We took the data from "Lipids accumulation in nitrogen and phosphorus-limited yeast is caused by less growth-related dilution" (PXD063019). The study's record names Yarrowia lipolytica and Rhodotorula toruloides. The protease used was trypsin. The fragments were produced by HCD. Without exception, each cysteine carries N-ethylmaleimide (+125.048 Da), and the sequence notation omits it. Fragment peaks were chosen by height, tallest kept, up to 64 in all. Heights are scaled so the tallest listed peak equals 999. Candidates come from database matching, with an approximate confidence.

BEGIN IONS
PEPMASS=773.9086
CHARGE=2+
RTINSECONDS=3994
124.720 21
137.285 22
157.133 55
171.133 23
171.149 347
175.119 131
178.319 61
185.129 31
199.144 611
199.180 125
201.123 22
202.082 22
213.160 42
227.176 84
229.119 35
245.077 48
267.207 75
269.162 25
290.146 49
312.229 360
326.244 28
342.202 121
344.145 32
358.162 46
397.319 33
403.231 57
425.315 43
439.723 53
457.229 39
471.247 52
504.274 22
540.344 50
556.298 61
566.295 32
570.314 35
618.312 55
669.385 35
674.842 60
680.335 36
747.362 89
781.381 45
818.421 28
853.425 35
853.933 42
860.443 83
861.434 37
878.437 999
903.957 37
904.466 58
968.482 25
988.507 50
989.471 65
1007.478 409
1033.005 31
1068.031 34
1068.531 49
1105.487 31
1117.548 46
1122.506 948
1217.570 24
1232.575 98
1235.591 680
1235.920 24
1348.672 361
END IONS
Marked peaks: 878.437 y7 | 1122.506 y9 | 1235.591 y10 | 199.144 b2 | 1007.478 y8 | 1348.672 y11 | 312.229 b3 | 171.149 a2 | 175.119 y1 | 199.180 int. IL-28 | 342.202 int. ILD | 227.176 int. IL | 989.471 y8-18 | 674.842 y11^2 | 403.231 y3 | 439.723 y7^2 | 471.247 int. ILDE | 540.344 b5 | 290.146 y2 | 245.077 int. DE | 358.162 int. LDE | 781.381 y6 | 425.315 b4 | 213.160 int. VI | 680.335 y5 | 229.119 int. LD | 669.385 b6 | 397.319 a4 | 566.295 y4 | 1105.487 y9-17 | 326.244 int. VIL | 1217.570 y10-18 | 201.123 int. LD-28
Match: VVILDEPTNYLDR
Confidence: confident, 99%
Mods: none | Error: -0.8 ppm | Explained intensity: 82% | Cleavages seen: 11 of 12 | Precursor neutral mass: 1545.803 Da